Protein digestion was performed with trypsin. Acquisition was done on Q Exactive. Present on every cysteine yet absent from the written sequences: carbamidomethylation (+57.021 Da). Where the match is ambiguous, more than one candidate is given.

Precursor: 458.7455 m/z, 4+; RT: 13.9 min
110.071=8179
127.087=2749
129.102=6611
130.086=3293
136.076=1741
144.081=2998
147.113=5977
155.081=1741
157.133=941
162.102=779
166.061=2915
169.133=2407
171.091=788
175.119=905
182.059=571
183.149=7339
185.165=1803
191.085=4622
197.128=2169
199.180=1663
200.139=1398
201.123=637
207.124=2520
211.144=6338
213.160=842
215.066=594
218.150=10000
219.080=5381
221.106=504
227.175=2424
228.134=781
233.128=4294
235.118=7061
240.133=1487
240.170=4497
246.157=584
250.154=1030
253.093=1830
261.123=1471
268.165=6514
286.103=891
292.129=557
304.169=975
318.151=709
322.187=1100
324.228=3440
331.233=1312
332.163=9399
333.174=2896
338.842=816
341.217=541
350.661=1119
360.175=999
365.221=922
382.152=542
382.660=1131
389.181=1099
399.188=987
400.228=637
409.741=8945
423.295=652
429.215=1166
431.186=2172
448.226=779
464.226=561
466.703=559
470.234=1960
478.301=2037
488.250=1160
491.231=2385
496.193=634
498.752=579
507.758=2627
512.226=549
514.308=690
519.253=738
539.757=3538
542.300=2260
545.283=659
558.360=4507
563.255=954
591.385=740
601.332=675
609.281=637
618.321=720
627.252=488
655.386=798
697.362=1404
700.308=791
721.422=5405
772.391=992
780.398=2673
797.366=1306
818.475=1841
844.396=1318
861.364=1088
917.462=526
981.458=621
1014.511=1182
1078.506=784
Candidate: M[Oxidation]AIPLLVPHM[Oxidation]NLHDAK, probability 0.99
Molecular formula: C81H134N22O22S2 | Monoisotopic mass: 1830.9484 Da | Error: +2.4 ppm | Bonds covered: 13 of 15
Assignments: [(147.11, "y1"), (218.15, "y2"), (333.17, "y3"), (470.23, "y4"), (697.36, "y6"), (233.13, "y6+++"), (844.40, "y7"), (981.46, "y8"), (491.23, "y8++"), (1078.51, "y9"), (539.76, "y9++"), (360.18, "y9+++"), (219.08, "b2"), (332.16, "b3"), (429.22, "b4"), (542.30, "b5"), (655.39, "b6"), (129.10, "y1-H2O"), (130.09, "y1-NH3"), (200.14, "y2-H2O"), (201.12, "y2-NH3"), (780.40, "y7-CH4SO"), (917.46, "y8-CH4SO"), (1014.51, "y9-CH4SO"), (507.76, "y9-CH4SO++"), (155.08, "b2-CH4SO"), (268.17, "b3-CH4SO"), (478.30, "b5-CH4SO"), (591.39, "b6-CH4SO"), (191.09, "a2"), (304.17, "a3"), (514.31, "a5"), (324.23, "internal IPL"), (382.15, "internal PHM[Oxidation]"), (423.30, "internal PLLV"), (496.19, "internal PHM[Oxidation]N"), (512.23, "internal HM[Oxidation]NL"), (609.28, "internal PHM[Oxidation]NL"), (110.07, "imm. H")]